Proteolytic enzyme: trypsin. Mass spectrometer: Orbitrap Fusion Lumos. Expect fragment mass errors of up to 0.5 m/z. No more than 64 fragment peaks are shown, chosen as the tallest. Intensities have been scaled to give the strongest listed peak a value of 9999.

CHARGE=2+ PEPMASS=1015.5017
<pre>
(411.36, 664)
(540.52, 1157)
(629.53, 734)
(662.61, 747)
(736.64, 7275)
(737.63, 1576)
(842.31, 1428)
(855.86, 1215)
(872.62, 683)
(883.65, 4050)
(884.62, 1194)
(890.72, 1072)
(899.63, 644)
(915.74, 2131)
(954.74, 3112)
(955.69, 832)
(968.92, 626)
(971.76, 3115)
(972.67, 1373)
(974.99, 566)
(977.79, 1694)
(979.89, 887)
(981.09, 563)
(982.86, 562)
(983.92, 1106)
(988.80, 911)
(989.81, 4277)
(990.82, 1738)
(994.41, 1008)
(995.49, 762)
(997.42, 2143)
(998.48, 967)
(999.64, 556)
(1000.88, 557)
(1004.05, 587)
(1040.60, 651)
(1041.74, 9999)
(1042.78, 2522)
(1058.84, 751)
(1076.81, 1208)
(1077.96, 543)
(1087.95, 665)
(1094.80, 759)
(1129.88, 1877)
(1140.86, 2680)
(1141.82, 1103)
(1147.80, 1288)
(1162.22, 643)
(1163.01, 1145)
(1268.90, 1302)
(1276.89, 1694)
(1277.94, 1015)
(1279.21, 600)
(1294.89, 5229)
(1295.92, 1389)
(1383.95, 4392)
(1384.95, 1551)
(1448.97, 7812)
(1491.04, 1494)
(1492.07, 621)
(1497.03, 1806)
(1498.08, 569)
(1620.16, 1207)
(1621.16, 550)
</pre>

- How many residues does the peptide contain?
  A total of 17 residues.

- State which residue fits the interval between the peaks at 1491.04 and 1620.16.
  Here the gap is 129.12, a match for glutamate (E) with its residue mass of 129.04.

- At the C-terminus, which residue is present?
  Lysine (K).

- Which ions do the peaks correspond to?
  m/z 411.36: y3 +TYK
m/z 540.52: y4 +E
m/z 736.64: y6 +PV
m/z 883.65: y7 +M[+15.9949]
m/z 954.74: y8 +A
m/z 1041.74: y9 +S
m/z 1140.86: y10 +V
m/z 1268.90: y11 +Q
m/z 1383.95: y12 +D
m/z 1497.03: y13 +I
m/z 842.31: y14 2+ +W
m/z 915.74: y15 2+ +F
m/z 890.72: b7
m/z 989.81: b8 +V
m/z 1076.81: b9 +S
m/z 1147.80: b10 +A
m/z 1294.89: b11 +M[+15.9949]
m/z 1491.04: b13 +PV
m/z 1620.16: b14 +E
m/z 629.53: b5-H2O
m/z 872.62: b7-H2O
m/z 971.76: b8-H2O
m/z 1058.84: b9-H2O
m/z 1129.88: b10-H2O
m/z 1276.89: b11-H2O
m/z 737.63: y6 M+1
m/z 884.62: y7 M+1
m/z 955.69: y8 M+1
m/z 972.67: b8-H2O M+1
m/z 990.82: b8 M+1
m/z 1042.78: y9 M+1
m/z 1077.96: b9 M+1
m/z 1141.82: y10 M+1
m/z 1277.94: b11-H2O M+1
m/z 1295.92: b11 M+1
m/z 1384.95: y12 M+1
m/z 1492.07: b13 M+1
m/z 1498.08: y13 M+1
m/z 1621.16: b14 M+1

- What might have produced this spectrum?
  TVFWIDQVSAM[+15.9949]PVETYK
Certainty: high, 99%
Also possible: none found

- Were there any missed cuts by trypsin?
  Missed sites: 0.

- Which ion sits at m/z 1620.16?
  The ion at m/z 1620.16 is b14, corresponding to the first 14 residues (TVFWIDQVSAMPVE), charge 1+.

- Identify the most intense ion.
  The annotation at m/z 1041.74 is y9, which stands for the last 9 residues (SAMPVETYK), charge 1+.

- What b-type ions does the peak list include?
  b7, b8, b9, b10, b11, b13 and b14.